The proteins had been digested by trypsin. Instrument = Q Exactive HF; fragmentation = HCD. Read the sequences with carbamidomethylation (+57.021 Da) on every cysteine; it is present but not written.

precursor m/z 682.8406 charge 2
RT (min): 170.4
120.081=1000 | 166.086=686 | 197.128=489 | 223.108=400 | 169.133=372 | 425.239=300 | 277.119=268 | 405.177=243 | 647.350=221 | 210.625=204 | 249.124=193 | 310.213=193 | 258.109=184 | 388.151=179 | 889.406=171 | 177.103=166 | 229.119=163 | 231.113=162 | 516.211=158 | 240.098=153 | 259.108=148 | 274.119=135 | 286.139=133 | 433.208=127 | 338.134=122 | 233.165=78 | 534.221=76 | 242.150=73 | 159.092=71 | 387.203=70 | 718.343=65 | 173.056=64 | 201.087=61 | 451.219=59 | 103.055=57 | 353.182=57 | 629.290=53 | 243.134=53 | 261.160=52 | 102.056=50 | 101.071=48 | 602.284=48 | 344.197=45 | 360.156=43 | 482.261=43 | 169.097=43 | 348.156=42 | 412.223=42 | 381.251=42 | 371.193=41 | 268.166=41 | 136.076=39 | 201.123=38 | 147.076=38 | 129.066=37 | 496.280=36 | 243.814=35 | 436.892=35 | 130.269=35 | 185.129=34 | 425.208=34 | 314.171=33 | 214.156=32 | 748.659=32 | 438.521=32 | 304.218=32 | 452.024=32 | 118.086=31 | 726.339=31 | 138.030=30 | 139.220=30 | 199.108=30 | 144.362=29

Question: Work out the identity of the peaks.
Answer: y_1 +F at 166.086, y_2 +G at 223.108, y_3 +D at 338.134, y_4 +L at 451.219, b_2 +EF at 277.119, b_4 +EQ at 534.221, b_6 +LA at 718.343, y_4-H2O at 433.208, b_2-H2O at 259.108, b_3-H2O at 388.151, b_4-H2O at 516.211, b_5-H2O at 629.290, a_1 at 102.056, a_2 at 249.124, int. AP at 169.097, int. PV-CO at 169.133, int. DG at 173.056, int. LA at 185.129, int. PV at 197.128, int. LD-CO at 201.123, int. QL-CO at 214.156, int. LD at 229.119, int. EQ-H2O at 240.098, int. QL at 242.150, int. EQ at 258.109, int. APV at 268.166, int. LDG at 286.139, int. PVL at 310.213, int. EQL-H2O at 353.182, int. EQL at 371.193, int. LAPV at 381.251, int. FEQ at 405.177, int. PVLD at 425.239, int. PVLDG at 482.261, immonium Q at 101.071, immonium F at 120.081

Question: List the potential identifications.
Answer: EFEQLAPVLDGF, probability 0.99

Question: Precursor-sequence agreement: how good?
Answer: Against the calculated m/z of 682.8403, the error is +0.5 ppm.

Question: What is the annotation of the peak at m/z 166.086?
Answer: For m/z 166.086, the assignment is y_1: the last residue (F), charge 1+.

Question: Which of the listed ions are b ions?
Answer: b2, b4 and b6.

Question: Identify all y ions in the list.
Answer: y1, y2, y3 and y4.